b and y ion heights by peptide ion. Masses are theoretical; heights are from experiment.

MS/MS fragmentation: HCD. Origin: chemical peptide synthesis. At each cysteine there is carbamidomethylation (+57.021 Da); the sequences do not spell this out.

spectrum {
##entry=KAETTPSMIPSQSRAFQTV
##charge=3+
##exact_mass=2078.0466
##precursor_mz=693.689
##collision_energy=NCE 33
118.086, 5412 = y(1)+
200.139, 860 = b(2)+
219.134, 6403 = y(2)+
329.182, 2083 = b(3)+
347.193, 464 = y(3)+
430.230, 573 = b(4)+
512.265, 508 = y(9)++
531.277, 3571 = b(5)+
560.791, 3300 = y(10)++
617.333, 2139 = y(11)++
679.835, 677 = b(13)++
715.362, 4485 = b(7)+
808.431, 1459 = y(7)+
846.403, 10000 = b(8)+
936.490, 947 = y(8)+
959.487, 4207 = b(9)+
1023.522, 1880 = y(9)+
1120.575, 9983 = y(10)+
}

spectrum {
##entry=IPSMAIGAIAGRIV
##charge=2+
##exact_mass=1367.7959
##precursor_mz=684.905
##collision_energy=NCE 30
118.086, 1155 = y(1)+
211.144, 2820 = b(2)+
231.170, 2571 = y(2)+
298.176, 1086 = b(3)+
429.217, 864 = b(4)+
444.293, 1255 = y(4)+
500.254, 3489 = b(5)+
515.330, 1649 = y(5)+
613.338, 1946 = b(6)+
628.363, 5669 = y(13)++
699.451, 1129 = y(7)+
741.396, 1204 = b(8)+
756.473, 10000 = y(8)+
869.557, 4753 = y(9)+
940.594, 2593 = y(10)+
1071.634, 1879 = y(11)+
1158.666, 4563 = y(12)+
}

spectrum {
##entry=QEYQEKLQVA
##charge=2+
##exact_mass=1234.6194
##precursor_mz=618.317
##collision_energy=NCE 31
189.123, 7402 = y(2)+
258.108, 10000 = b(2)+
317.182, 1599 = y(3)+
421.172, 7373 = b(3)+
430.266, 323 = y(4)+
460.230, 1520 = b(7)++
489.766, 271 = y(8)++
524.259, 786 = b(8)++
558.361, 3809 = y(5)+
573.793, 984 = b(9)++
678.273, 2791 = b(5)+
687.404, 5005 = y(6)+
806.368, 1025 = b(6)+
815.462, 2610 = y(7)+
919.452, 4011 = b(7)+
978.525, 4800 = y(8)+
1047.510, 2061 = b(8)+
1107.568, 610 = y(9)+
}

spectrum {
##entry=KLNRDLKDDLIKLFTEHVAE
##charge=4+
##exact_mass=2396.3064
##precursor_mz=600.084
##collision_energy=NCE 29
148.060, 10000 = y(1)+
219.098, 2830 = y(2)+
242.186, 1333 = b(2)+
318.166, 396 = y(3)+
434.772, 367 = b(7)++
455.225, 384 = y(4)+
473.237, 249 = y(8)++
484.956, 595 = b(12)+++
492.285, 326 = b(8)++
522.651, 1361 = b(13)+++
537.285, 456 = y(9)++
549.799, 885 = b(9)++
553.298, 391 = y(14)+++
571.673, 462 = b(14)+++
590.993, 1842 = y(15)+++
606.341, 1897 = b(10)++
627.357, 2324 = b(5)+
648.370, 1743 = b(16)+++
650.369, 410 = y(11)++
662.883, 3379 = b(11)++
685.315, 809 = y(6)+
694.057, 6685 = b(17)+++
726.930, 1121 = b(12)++
727.079, 1692 = b(18)+++
750.758, 397 = b(19)+++
765.396, 525 = y(13)++
832.384, 1078 = y(7)+
945.468, 594 = y(8)+
}

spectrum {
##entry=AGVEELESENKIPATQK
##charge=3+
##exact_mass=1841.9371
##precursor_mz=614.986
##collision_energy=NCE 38
129.066, 1235 = b(2)+
147.113, 1573 = y(1)+
228.134, 1522 = b(3)+
272.658, 290 = y(5)++
275.171, 881 = y(2)+
357.177, 398 = b(4)+
376.219, 1641 = y(3)+
447.256, 673 = y(4)+
486.219, 199 = b(5)+
544.309, 10000 = y(5)+
558.306, 740 = y(10)++
622.828, 497 = y(11)++
657.393, 1153 = y(6)+
679.370, 585 = y(12)++
728.346, 184 = b(7)+
743.891, 220 = y(13)++
785.488, 298 = y(7)+
808.412, 790 = y(14)++
899.531, 550 = y(8)+
1028.573, 217 = y(9)+
1115.605, 496 = y(10)+
1244.648, 363 = y(11)+
}